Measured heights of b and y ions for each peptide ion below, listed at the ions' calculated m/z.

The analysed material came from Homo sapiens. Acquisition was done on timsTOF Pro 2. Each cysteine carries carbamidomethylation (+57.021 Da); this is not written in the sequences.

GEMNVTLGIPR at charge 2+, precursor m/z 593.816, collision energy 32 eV
272.172 100 y2+
385.256 77 y3+
432.155 21 b4+
442.277 70 y4+
531.223 26 b5+
555.361 87 y5+
656.409 94 y6+
802.376 74 b8+
869.520 49 y8+

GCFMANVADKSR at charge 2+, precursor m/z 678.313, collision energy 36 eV
262.151 100 y2+
365.128 44 b3+
390.246 40 y3+
496.168 11 b4+
567.205 28 b5+
576.310 60 y5+
675.378 27 y6+
780.317 67 b7+
789.421 32 y7+
860.458 69 y8+
966.381 23 b9+
991.499 12 y9+
1138.567 12 y10+
1181.508 11 b11+

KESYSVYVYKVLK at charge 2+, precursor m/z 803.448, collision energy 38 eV
260.197 100 y2+
345.177 22 b3+
359.265 36 y3+
487.360 9 y4+
508.240 45 b4+
595.272 55 b5+
650.424 48 y5+
694.341 40 b6+
749.492 41 y6+
857.404 10 b7+
912.555 34 y7+
956.472 25 b8+
1011.624 22 y8+
1098.656 42 y9+
1119.536 28 b9+
1247.631 22 b10+
1346.699 9 b11+
1348.751 10 y11+
1477.794 9 y12+

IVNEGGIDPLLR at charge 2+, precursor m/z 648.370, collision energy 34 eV
213.160 16 b2+
327.203 17 b3+
401.287 17 y3+
456.245 12 b4+
498.340 100 y4+
513.267 21 b5+
570.288 3 b6+
613.367 34 y5+
726.451 4 y6+
783.472 13 y7+
840.494 44 y8+
969.536 15 y9+
1008.536 4 b10+
1083.579 25 y10+
1182.648 3 y11+

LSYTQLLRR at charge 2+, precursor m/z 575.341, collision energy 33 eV
444.304 72 y3+
465.234 98 b4+
557.388 98 y4+
685.447 100 y5+
786.494 47 y6+
949.558 23 y7+
975.562 68 b8+
1036.590 83 y8+

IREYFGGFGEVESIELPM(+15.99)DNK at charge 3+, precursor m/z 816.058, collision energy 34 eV
367.181 34 y6++
376.183 59 y3+
399.235 30 b3+
488.244 29 y8++
514.253 28 b9++
523.218 7 y4+
531.760 26 y9++
562.298 17 b4+
578.775 46 b10++
596.282 18 y10++
620.271 100 y5+
628.309 7 b11++
645.816 22 y11++
692.830 26 b12++
709.367 17 b5+
733.355 30 y6+
736.346 29 b13++
766.388 19 b6+
823.410 32 b7+
857.410 7 b15++
862.398 59 y7+
913.952 19 b16++
970.478 7 b8+
975.482 28 y8+
1027.500 25 b9+
1062.514 36 y9+
1156.542 38 b10+
1191.556 7 y10+
1255.611 32 b11+
1290.625 25 y11+
1384.653 7 b12+
1419.667 7 y12+
1471.685 15 b13+

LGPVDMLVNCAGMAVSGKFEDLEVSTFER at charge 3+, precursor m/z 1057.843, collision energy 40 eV
367.234 46 b4+
482.261 93 b5+
613.301 51 b6+
726.385 28 b7+
825.454 58 b8+
1001.483 100 y18++
1095.532 64 y9+
1117.017 60 y20++
1174.038 14 y21++
1223.573 37 y22++
1224.574 77 y10+
1280.115 24 y23++
1345.635 63 y24++
1403.148 48 y25++
1529.720 34 y28++